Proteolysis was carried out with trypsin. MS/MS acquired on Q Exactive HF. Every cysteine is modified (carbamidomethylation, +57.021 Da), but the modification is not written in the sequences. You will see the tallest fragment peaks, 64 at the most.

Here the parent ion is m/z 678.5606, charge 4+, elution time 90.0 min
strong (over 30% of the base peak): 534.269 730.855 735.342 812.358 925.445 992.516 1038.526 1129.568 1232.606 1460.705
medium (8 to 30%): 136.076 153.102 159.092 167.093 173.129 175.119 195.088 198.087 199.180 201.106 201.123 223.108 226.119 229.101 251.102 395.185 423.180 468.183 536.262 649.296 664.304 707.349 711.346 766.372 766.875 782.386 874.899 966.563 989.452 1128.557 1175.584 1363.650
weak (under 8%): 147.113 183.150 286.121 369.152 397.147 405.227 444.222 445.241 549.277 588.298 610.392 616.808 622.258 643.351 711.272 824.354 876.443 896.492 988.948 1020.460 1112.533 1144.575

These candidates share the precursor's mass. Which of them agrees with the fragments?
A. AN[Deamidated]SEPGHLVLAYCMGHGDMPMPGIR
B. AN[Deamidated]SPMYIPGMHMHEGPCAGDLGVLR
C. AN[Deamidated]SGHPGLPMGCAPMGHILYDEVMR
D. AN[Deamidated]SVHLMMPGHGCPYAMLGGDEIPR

It's C: AN[Deamidated]SGHPGLPMGCAPMGHILYDEVMR. The matched b and y ions number 1 for A, 1 for B, 21 for C and 1 for D.

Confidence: 95%
Peak annotations:
  136.076 immonium Y
  167.093 int(GH-CO)
  175.119 y(1)
  195.088 int(GH)
  201.106 int(PM-CO)
  229.101 int(PM)
  286.121 int(PMG)
  397.147 int(N[Deamidated]SGH)
  405.227 y(3)
  423.180 int(PMGH)
  468.183 b(5)
  534.269 y(4)
  536.262 int(PMGHI)
  588.298 y(9)++
  616.808 y(10)++
  622.258 b(7)
  649.296 y(5)
  707.349 a(8)
  730.855 y(12)++
  735.342 b(8)
  766.372 y(13)++
  766.875 y(13)++ iso1
  812.358 y(6)
  874.899 y(15)++
  925.445 y(7)
  988.948 y(17)++
  989.452 y(17)++ iso1
  1020.460 b(11)
  1038.526 y(8)
  1175.584 y(9)
  1232.606 y(10)
  1363.650 y(11)
  1460.705 y(12)